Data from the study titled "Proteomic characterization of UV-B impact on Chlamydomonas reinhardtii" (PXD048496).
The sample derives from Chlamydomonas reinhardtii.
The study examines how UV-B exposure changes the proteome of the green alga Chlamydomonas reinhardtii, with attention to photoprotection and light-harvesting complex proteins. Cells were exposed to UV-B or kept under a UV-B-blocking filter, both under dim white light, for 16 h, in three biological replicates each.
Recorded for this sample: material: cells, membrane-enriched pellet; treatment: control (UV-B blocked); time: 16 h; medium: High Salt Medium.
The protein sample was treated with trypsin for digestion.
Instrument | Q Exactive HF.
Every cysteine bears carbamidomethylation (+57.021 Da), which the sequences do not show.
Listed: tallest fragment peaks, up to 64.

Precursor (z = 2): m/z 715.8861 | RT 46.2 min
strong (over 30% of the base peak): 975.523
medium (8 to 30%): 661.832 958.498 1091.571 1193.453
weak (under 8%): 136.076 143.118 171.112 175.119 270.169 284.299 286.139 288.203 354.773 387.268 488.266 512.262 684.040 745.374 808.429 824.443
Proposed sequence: AVVADPAYAADVLR
Reliability: probable
Modified residues: none
Explained intensity: 65%
Protein's organism: Chlamydomonas reinhardtii
Measured neutral mass: 1429.758 Da
Order taken from the database: A1-V2, V3-D5, P6-D11
Annotated peaks:
| m/z | ion |
|---|---|
| 136.076 | imm Y |
| 143.118 | a2 |
| 171.112 | b2 |
| 175.119 | y1 |
| 286.139 | internal VAD |
| 288.203 | y2 |
| 387.268 | y3 |
| 488.266 | y9(2+) |
| 958.498 | y9-NH3 |
| 975.523 | y9 |